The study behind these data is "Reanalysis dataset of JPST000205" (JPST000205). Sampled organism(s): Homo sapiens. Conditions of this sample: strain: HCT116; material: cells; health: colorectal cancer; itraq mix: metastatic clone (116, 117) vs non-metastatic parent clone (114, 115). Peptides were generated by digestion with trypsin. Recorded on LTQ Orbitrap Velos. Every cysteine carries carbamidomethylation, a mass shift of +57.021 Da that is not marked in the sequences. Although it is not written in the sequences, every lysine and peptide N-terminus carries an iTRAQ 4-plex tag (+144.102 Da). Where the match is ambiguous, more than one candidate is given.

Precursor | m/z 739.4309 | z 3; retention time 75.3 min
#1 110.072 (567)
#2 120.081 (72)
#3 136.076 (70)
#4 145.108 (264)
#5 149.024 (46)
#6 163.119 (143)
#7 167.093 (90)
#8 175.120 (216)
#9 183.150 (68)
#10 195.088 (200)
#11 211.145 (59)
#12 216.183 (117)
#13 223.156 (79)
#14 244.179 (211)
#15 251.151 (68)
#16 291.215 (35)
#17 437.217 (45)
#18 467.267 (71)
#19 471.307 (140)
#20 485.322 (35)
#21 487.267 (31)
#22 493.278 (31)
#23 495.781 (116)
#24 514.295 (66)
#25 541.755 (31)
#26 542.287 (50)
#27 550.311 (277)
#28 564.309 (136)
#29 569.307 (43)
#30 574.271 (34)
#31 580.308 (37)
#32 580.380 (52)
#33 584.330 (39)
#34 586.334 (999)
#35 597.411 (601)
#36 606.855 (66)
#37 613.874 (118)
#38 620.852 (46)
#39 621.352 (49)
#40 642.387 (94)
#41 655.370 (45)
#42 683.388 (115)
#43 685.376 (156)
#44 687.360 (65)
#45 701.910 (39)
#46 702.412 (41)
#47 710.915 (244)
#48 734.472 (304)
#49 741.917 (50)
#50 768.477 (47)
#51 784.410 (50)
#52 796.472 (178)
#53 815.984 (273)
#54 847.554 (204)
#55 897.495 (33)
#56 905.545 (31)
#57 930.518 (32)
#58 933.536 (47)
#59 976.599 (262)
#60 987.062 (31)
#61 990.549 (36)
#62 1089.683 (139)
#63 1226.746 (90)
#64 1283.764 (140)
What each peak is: 586.334 b4 | 597.411 y5 | 110.072 imm. H | 734.472 y6 | 815.984 y14²⁺ | 145.108 whole tag | 976.599 y8 | 710.915 y12²⁺ | 175.120 y1 | 244.179 b1 | 847.554 y7 | 195.088 int(HG) | 796.472 b6 | 685.376 b11²⁺ | 471.307 b3 | 1283.764 y11 | 1089.683 y9 | 564.309 b9²⁺ | 613.874 y10²⁺ | 216.183 a1 | 495.781 b8²⁺ | 683.388 b5 | 642.387 y11²⁺ | 1226.746 y10 | 167.093 int(HG-CO) | 223.156 int(IH-CO) | 467.267 b7²⁺ | 183.150 int(PI-CO) | 251.151 int(IH) | 211.145 int(PI) | 580.380 y5-NH3 | 741.917 b12²⁺ | 542.287 int(PIHGH) | 621.352 b10²⁺ 13C | 933.536 b7 | 768.477 a6 | 620.852 b10²⁺ | 655.370 int(PIHGHI) | 437.217 int(GHIE) | 569.307 b4-NH3 | 702.412 y12-H2O²⁺ 13C | 701.910 y12-H2O²⁺ | 990.549 b8 | 930.518 y16²⁺ | 987.062 y17²⁺ | 487.267 b8-NH3²⁺ | 493.278 int(HIEL) | 905.545 a7
Sequence: VINDPIHGHIELHPLLVR (confidence 99%)
Modifications: only the fixed ones
Molecular formula: C99[13C]3H166N29[15N]O25
Matched intensity: 87%
Backbone bonds with an ion: 14 of 17
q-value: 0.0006
Protein: Deoxynucleoside triphosphate triphosphohydrolase SAMHD1 (SAMHD1, Q9Y3Z3)
Location: 117-134
Protein's organism: Homo sapiens
Order taken from the database: P14-V17